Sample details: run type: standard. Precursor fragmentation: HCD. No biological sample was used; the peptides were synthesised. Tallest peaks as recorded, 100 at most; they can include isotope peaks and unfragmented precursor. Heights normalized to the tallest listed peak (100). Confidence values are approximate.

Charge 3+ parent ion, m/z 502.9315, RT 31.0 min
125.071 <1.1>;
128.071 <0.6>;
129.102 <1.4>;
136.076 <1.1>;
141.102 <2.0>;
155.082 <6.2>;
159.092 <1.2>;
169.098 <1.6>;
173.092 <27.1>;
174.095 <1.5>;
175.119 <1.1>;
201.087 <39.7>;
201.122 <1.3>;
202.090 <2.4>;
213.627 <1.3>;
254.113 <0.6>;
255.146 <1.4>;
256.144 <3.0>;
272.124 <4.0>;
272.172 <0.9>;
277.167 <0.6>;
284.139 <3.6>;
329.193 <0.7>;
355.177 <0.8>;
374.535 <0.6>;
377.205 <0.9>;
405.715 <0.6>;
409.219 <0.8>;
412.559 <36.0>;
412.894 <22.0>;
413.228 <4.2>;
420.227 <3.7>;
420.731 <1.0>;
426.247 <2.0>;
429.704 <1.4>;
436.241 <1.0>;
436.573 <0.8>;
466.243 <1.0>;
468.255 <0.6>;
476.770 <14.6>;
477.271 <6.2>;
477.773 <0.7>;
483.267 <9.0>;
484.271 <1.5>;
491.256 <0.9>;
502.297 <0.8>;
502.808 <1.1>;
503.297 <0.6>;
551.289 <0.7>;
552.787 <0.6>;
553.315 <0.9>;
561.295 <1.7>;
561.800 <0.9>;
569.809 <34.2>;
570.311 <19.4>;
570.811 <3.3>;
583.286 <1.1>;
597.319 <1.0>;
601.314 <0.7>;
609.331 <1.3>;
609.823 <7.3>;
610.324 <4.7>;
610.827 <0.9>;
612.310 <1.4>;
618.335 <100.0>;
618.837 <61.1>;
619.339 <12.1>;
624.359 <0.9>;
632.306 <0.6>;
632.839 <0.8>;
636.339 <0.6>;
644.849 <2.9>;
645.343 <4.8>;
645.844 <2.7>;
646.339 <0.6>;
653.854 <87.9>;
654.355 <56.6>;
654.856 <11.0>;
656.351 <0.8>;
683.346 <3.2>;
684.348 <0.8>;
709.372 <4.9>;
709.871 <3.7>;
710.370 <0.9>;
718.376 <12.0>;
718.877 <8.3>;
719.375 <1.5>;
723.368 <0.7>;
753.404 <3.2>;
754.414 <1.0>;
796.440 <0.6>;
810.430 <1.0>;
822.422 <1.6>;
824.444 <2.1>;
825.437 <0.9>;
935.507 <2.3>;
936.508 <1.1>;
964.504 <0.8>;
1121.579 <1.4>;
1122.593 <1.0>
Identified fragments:
y1+ +R	175.12
y2+ +P	272.17
y3+ +G	329.19
y4+ +P	426.25
y4++	213.63
y5+ +G	483.27
y6+ +E	612.31
y7+ +A	683.35
y8++ +R	420.23
y9++ +L	476.77
y10++ +W	569.81
y11++ +P	618.34
y11+++	412.56
y12++ +A	653.85
y12+++	436.24
y13++ +E	718.38
b2+ +AE	201.09
b3+ +A	272.12
b7+	824.44
y2-NH3+	255.15
y4-NH3+	409.22
y5-NH3+	466.24
y8-NH3+	822.42
y9-NH3+	935.51
y9-NH3++	468.26
y10-NH3+	1121.58
y10-NH3++	561.30
y11-H2O++	609.33
y11-NH3++	609.82
y12-H2O++	644.85
y12-NH3++	645.34
y13-H2O++	709.37
b3-H2O+	254.11
a2+	173.09
a7+	796.44
AP-CO internal	141.10
GP internal	155.08
AP internal	169.10
PW-CO internal	256.14
PW internal	284.14
APW internal	355.18
PWLRA internal	624.36
PWLRAE internal	753.40
Imm-W	159.09
a2+ iso1	174.10
b2+ iso1	202.09
y11+++ iso1	412.89
y11+++ iso2	413.23
y8++ iso1	420.73
y12+++ iso1	436.57
y9++ iso1	477.27
y9++ iso2	477.77
y5+ iso1	484.27
y10-NH3++ iso1	561.80
y10++ iso1	570.31
y10++ iso2	570.81
y11-NH3++ iso1	610.32
y11-NH3++ iso2	610.83
y11++ iso1	618.84
y11++ iso2	619.34
y12-NH3++ iso1	645.84
y12++ iso1	654.36
y12++ iso2	654.86
y7+ iso1	684.35
y13-H2O++ iso1	709.87
y13-H2O++ iso2	710.37
y13++ iso1	718.88
y13++ iso2	719.38
PWLRAE internal iso1	754.41
y9-NH3+ iso1	936.51
Candidate: AEAPWLRAEGPGPR
How sure: confident
Also possible: none in contention
PTMs: none | Mass error: -0.8 ppm | Bond coverage: 13 of 13